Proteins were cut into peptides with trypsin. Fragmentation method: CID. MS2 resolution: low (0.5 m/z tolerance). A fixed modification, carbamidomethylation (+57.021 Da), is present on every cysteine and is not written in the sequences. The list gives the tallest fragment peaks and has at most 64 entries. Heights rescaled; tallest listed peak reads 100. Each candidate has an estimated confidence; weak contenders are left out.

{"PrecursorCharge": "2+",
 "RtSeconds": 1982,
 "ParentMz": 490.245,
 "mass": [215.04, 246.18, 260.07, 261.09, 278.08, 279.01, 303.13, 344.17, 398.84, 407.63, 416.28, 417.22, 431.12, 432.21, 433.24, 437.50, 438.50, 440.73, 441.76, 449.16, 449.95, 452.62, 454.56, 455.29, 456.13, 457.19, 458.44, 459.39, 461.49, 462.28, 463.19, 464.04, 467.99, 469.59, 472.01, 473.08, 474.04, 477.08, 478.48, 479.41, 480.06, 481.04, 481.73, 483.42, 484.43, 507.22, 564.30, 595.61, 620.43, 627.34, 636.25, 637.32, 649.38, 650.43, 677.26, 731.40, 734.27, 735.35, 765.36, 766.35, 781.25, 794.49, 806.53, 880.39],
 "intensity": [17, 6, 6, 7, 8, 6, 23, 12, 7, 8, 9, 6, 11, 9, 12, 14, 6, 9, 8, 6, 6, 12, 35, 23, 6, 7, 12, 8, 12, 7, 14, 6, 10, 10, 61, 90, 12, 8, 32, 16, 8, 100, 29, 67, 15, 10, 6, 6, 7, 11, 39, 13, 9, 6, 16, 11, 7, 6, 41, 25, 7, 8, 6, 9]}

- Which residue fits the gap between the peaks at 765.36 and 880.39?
  With a residue mass of 115.03, aspartate (D) matches the gap of 115.03.

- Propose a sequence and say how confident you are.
  VDEYGLGAR
ID confidence: 0.99
Other contenders: n/a

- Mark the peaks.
  246.18 y2 | 303.13 y3 | 416.28 y4 | 473.08 y5 | 636.25 y6 | 765.36 y7 | 880.39 y8 | 440.73 y8²⁺ | 215.04 b2 | 344.17 b3 | 507.22 b4 | 564.30 b5 | 677.26 b6 | 734.27 b7 | 481.04 prec-H2O²⁺ | 474.04 y5 M+1 | 637.32 y6 M+1 | 766.35 y7 M+1

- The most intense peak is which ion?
  The peak at m/z 481.04 comes from prec-H2O²⁺, that is, the whole peptide after loss of water.

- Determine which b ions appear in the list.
  b2, b3, b4, b5, b6 and b7.